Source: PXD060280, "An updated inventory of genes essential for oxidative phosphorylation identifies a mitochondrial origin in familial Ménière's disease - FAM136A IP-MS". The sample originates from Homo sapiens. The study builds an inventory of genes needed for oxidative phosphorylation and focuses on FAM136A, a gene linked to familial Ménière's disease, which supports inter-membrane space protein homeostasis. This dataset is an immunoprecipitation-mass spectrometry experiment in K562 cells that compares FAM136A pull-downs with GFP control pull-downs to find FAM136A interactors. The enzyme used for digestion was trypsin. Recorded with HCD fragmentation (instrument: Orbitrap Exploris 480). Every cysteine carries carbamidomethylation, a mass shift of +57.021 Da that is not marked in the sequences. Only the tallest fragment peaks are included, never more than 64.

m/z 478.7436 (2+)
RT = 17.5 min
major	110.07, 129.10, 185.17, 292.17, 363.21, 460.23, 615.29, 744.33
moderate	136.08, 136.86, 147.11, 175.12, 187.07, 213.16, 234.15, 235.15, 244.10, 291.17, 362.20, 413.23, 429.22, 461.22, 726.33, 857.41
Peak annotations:
y1 +R: 175.12
y3 +TH: 413.23
y5 +SD: 615.29
y6 +E: 744.33
y7 +I: 857.41
y7^2: 429.22
b2 +VI: 213.16
y6-H2O: 726.33
a2: 185.17
imm(H): 110.07
Proposed peptide: VIESDTHR
Match confidence: 0.98
Close rivals: n/a
Modified residues: none
Elemental formula: C39H65N13O15
Calculated monoisotopic mass: 955.4723 Da
Mass error: +0.4 ppm
Backbone bonds with an ion: 5 of 7
Protein's organism: Homo sapiens
Precursor neutral mass: 955.473 Da